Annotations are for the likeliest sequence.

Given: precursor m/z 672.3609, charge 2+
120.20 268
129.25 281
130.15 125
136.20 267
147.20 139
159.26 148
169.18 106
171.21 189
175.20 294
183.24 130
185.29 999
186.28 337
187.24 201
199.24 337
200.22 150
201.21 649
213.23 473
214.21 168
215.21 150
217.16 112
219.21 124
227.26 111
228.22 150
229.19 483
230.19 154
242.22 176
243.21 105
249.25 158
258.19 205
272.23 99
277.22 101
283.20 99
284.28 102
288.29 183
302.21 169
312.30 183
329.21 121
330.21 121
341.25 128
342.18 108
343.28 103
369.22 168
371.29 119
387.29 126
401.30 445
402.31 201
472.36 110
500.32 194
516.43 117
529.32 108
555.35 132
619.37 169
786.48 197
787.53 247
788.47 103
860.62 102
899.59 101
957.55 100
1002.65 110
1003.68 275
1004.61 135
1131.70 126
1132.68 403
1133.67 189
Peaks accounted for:
mz,ion
175.20,y1 +R
288.29,y2 +I
401.30,y3 +I
516.43,y4 +D
786.48,y7 +GNV
1002.65,y9 +SE
1131.70,y10 +E
213.23,b2 +LV
185.29,a2
Call: LVESEGNVDIIR, probability 99%
Formula: C57H98N16O21
Error: -1.5 ppm
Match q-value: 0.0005
Protein: Protein crooked neck (LOC551756, A0A7M7TFR7)
Organism: Apis mellifera

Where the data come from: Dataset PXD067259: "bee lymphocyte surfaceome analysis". The material is from Apis mellifera. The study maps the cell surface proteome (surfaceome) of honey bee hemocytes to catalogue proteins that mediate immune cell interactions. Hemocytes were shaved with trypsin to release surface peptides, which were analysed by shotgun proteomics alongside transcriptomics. Conditions of this sample: material: hemocytes; extract: cell-surface tryptic shaving peptides. The proteins had been digested by trypsin. Spectra were acquired by HCD fragmentation; the instrument was Orbitrap Exploris 240. Low-resolution MS/MS; allow 0.5 m/z on fragment masses.